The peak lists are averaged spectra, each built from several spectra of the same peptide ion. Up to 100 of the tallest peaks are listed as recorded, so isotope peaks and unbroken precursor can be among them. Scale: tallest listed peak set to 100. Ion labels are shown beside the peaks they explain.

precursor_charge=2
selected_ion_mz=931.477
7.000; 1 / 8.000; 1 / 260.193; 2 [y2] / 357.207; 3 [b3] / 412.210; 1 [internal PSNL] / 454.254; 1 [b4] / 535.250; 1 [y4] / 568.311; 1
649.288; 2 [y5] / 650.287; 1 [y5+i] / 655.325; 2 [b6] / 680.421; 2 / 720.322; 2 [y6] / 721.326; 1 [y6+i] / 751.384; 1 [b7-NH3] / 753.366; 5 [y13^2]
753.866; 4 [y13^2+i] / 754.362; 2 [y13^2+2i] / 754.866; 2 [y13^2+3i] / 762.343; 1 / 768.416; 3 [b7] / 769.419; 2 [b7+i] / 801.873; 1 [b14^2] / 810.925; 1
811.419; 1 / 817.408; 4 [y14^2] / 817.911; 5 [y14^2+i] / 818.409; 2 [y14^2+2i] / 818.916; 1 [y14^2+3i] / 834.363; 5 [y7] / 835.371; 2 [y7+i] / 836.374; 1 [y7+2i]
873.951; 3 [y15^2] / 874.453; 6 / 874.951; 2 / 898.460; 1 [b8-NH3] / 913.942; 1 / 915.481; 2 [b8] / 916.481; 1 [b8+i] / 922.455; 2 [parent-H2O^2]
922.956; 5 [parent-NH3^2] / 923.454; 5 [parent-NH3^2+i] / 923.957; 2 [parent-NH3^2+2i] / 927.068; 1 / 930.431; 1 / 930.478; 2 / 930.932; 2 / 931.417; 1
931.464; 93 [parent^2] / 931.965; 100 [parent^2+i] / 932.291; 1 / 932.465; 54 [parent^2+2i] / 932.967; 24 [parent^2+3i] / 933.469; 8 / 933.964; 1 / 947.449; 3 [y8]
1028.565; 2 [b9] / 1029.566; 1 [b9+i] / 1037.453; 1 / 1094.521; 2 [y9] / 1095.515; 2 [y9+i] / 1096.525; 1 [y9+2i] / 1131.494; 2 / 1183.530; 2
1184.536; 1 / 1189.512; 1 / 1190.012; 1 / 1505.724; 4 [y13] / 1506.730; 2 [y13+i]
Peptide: DLKPSNLFLNANC(cam)DLK
Chance of being right: 0.99
PTMs: carbamidomethylation on C13 | Molecular formula: C81H132N22O26S | Theoretical neutral mass: 1860.9404 Da | Intensity explained: 90%

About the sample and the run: Material from Zea mays was analysed. The data were collected using CID fragmentation.